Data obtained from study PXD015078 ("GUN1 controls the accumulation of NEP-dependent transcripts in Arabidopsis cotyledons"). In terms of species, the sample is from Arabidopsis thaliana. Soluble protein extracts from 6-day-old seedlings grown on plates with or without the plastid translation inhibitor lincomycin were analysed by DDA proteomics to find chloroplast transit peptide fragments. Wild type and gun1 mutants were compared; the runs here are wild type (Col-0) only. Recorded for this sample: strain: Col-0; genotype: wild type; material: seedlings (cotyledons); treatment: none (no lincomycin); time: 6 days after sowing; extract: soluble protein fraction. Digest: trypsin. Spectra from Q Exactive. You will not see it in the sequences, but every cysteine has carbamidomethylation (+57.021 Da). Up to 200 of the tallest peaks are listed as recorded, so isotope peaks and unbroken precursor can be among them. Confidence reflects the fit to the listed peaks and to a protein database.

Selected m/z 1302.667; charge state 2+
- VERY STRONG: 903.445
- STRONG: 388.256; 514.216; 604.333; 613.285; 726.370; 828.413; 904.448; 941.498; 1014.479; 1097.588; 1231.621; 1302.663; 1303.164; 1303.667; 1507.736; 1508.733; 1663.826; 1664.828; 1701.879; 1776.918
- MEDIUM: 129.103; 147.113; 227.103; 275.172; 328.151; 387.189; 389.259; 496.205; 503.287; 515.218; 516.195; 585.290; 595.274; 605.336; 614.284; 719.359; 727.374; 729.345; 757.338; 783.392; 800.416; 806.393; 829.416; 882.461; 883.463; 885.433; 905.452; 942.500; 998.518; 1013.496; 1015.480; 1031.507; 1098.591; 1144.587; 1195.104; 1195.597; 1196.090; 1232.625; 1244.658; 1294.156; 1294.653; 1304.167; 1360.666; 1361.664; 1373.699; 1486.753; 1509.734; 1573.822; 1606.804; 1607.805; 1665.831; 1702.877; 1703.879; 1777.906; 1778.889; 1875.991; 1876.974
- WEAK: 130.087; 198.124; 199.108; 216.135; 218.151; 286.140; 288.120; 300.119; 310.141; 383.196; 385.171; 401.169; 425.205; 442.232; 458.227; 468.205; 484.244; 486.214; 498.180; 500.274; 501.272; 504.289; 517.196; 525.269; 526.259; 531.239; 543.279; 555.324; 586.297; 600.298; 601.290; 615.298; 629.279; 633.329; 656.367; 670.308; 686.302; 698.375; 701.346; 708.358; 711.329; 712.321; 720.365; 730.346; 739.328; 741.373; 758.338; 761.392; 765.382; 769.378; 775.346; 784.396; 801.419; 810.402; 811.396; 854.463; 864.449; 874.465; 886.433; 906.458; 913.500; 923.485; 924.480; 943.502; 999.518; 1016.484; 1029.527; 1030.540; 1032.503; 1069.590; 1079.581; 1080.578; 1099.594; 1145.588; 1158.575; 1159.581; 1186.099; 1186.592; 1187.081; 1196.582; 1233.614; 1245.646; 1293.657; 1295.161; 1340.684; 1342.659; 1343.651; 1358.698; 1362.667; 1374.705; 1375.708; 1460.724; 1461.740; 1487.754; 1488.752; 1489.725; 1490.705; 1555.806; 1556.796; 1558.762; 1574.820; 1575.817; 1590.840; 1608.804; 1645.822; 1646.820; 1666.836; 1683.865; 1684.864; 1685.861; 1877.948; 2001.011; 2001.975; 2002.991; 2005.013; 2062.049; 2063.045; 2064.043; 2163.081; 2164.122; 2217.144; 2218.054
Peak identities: 147.11 y1 | 218.15 y2 | 275.17 y3 | 388.26 y4 | 503.29 y5 | 604.33 y6 | 719.36 y7 | 806.39 y8 | 903.45 y9 | 1031.51 y10 | 1144.59 y11 | 1231.62 y12 | 1360.67 y13 | 1507.74 y14 | 1606.80 y15 | 1663.83 y16 | 1776.92 y17 | 1875.99 y18 | 2005.01 y19 | 2062.05 y20 | 2163.08 y21 | 1195.10 y23^2 | 216.14 b2 | 442.23 b4 | 543.28 b5 | 600.30 b6 | 729.35 b7 | 828.41 b8 | 941.50 b9 | 998.52 b10 | 1097.59 b11 | 1244.66 b12 | 1373.70 b13 | 1460.72 b14 | 1573.82 b15 | 1701.88 b16 | 129.10 y1-18 | 130.09 y1-17 | 701.35 y7-18 | 885.43 y9-18 | 1013.50 y10-18 | 1014.48 y10-17 | 1342.66 y13-18 | 1489.73 y14-18 | 1490.71 y14-17 | 1645.82 y16-18 | 1186.10 y23-18^2 | 1186.59 y23-17^2 | 198.12 b2-18 | 199.11 b2-17 | 425.21 b4-17 | 525.27 b5-18 | 526.26 b5-17 | 711.33 b7-18 | 712.32 b7-17 | 810.40 b8-18 | 923.49 b9-18 | 1079.58 b11-18 | 1555.81 b15-18 | 1683.87 b16-18 | 800.42 a8 | 913.50 a9 | 1069.59 a11 | 1293.66 p-18^2 | 1302.66 p^2 | 227.10 PE internal | 286.14 GEV internal | 288.12 ETG internal | 300.12 PSD internal | 310.14 PET-18 internal | 328.15 PET internal | 385.17 PETG internal | 387.19 TGEV internal | 401.17 PSDT internal | 458.23 ESLQ internal | 514.22 PETGE internal | 516.20 PSDTD internal | 613.29 PETGEV internal | 629.28 PSDTDL internal | 389.26 y4 isotope | 504.29 y5 isotope | 515.22 PETGE internal isotope | 517.20 PSDTD internal isotope | 605.34 y6 isotope | 614.28 PETGEV internal isotope | 720.37 y7 isotope | 730.35 b7 isotope | 801.42 a8 isotope | 829.42 b8 isotope | 886.43 y9-18 isotope | 904.45 y9 isotope | 905.45 y9 2nd isotope | 906.46 y9 3rd isotope | 924.48 b9-18 isotope | 942.50 b9 isotope | 943.50 b9 2nd isotope | 999.52 b10 isotope | 1015.48 y10-17 isotope | 1016.48 y10-17 2nd isotope | 1032.50 y10 isotope | 1080.58 b11-18 isotope | 1098.59 b11 isotope | 1099.59 b11 2nd isotope | 1145.59 y11 isotope | 1195.60 y23^2 isotope | 1196.09 y23^2 2nd isotope | 1196.58 y23^2 3rd isotope | 1232.63 y12 isotope | 1294.16 p-18^2 isotope | 1294.65 p-18^2 2nd isotope | 1295.16 p-18^2 3rd isotope | 1303.16 p^2 isotope | 1303.67 p^2 2nd isotope | 1304.17 p^2 3rd isotope | 1343.65 y13-18 isotope | 1361.66 y13 isotope | 1362.67 y13 2nd isotope | 1374.71 b13 isotope | 1375.71 b13 2nd isotope | 1461.74 b14 isotope | 1508.73 y14 isotope | 1509.73 y14 2nd isotope | 1556.80 b15-18 isotope | 1574.82 b15 isotope | 1575.82 b15 2nd isotope | 1607.81 y15 isotope | 1608.80 y15 2nd isotope | 1646.82 y16-18 isotope | 1664.83 y16 isotope | 1665.83 y16 2nd isotope | 1666.84 y16 3rd isotope | 1684.86 b16-18 isotope | 1685.86 b16-18 2nd isotope | 1702.88 b16 isotope | 1703.88 b16 2nd isotope | 2063.05 y20 isotope | 2064.04 y20 2nd isotope
Top candidate: SKPETGEVIGVFESLQPSDTDLGAK
Reliability: secure
Modified residues: none
Observed mass: 2603.319 Da
Stretches of unproven order: S1-K2, P3-E4